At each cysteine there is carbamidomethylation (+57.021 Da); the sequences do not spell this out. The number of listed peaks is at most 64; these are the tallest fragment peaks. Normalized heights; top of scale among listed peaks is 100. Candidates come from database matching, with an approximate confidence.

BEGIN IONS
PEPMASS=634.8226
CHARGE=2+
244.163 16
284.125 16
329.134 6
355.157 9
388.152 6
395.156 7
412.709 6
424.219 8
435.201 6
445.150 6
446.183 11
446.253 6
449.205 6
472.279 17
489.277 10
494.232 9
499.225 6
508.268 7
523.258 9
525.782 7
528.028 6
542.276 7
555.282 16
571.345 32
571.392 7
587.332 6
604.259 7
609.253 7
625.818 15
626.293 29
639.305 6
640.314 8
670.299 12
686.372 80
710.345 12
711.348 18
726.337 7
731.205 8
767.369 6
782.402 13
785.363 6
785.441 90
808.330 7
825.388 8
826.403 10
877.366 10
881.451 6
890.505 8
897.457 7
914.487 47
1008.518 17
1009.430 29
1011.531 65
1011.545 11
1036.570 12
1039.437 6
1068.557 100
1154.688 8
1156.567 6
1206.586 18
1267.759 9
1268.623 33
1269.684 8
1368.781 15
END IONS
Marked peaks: {"244.16": "y2", "472.28": "y4", "571.35": "y5", "686.37": "y6", "785.44": "y7", "914.49": "y8", "1011.53": "y9", "1068.56": "y10", "355.16": "b4", "897.46": "y8-NH3", "525.78": "y10-H2O++", "625.82": "precursor-H2O++", "284.13": "EGP internal"}
Assignment: AEGPEVDVN[+0.9840]LPK (prob. 0.95)
PTMs: deamidation on N9; Formula: C55H89N13O21; Monoisotopic mass: 1267.6296 Da; Precursor error: +0.8 ppm; Cleavages seen: 8 of 11; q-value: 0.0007; Protein: Neuroblast differentiation-associated protein AHNAK (AHNAK, Q09666); Organism: Homo sapiens; Order not fixed by the main ion series: A1-E2, N9-L10, P11-K12

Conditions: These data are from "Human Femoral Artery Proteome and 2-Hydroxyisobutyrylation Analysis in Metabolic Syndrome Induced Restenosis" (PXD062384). Origin (species): Homo sapiens. The proteins underwent trypsin digestion. Which instrument? timsTOF Pro. The software merged each recognised isotope cluster into one peak at charge 1.